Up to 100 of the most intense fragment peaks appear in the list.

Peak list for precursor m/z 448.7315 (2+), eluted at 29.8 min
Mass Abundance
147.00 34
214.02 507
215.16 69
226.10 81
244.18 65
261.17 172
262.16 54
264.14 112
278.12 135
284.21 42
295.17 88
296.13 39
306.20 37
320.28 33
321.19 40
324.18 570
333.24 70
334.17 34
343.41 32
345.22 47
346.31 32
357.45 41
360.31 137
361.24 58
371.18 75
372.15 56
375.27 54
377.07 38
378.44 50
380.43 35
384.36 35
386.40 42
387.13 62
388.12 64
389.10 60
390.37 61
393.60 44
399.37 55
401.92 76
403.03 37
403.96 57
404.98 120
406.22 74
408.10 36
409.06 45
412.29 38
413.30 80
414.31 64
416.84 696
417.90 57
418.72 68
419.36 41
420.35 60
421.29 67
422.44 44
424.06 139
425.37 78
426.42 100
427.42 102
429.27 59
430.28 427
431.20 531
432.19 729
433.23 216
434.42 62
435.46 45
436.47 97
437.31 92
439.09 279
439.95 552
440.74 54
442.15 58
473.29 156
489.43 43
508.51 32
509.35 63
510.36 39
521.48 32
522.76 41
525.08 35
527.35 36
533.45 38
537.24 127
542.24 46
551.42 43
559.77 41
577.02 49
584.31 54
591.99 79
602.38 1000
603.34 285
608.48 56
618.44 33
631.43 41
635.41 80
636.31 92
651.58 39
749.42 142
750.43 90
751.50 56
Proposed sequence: FM[+15.9949]EIVNK (99%)
PTMs: oxidation on M2 | Calculated monoisotopic mass: 895.4473 Da | Mass error: +1.2 ppm | Matched intensity: 28% | Backbone bonds with an ion: 5 of 6 | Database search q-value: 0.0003 | Order not shown by the fragments: N6-K7
Annotation:
602.38	y5
439.95	prec-18(2+)
603.34	y5 iso1
261.17	y2
473.29	y4
749.42	y6
424.06	b3
360.31	y3
278.12	b2-17
537.24	b4
636.31	b5
295.17	b2
244.18	y2-17
584.31	y5-18

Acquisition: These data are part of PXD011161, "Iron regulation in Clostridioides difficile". organism=Clostridioides difficile 050-P50-2011. Cells lysed by sonication in urea/thiourea/CHAPS buffer, acetone precipitation, SDS-PAGE with lanes cut into 10 slices, in-gel trypsin digestion; nanoLC (self-packed C18, 80 min acetic acid/acetonitrile gradient) on an Orbitrap Elite. The sample: material: cells (cytoplasmic proteome); genotype: wild type; treatment: high iron; dose: 15 µM iron; time: exponential growth phase; medium: Clostridium difficile minimal medium (CDMM). Proteolysis was carried out with trypsin. Fragmentation: CID; instrument: LTQ Orbitrap Elite. Fragments were measured at unit resolution, so match them within 0.5 m/z.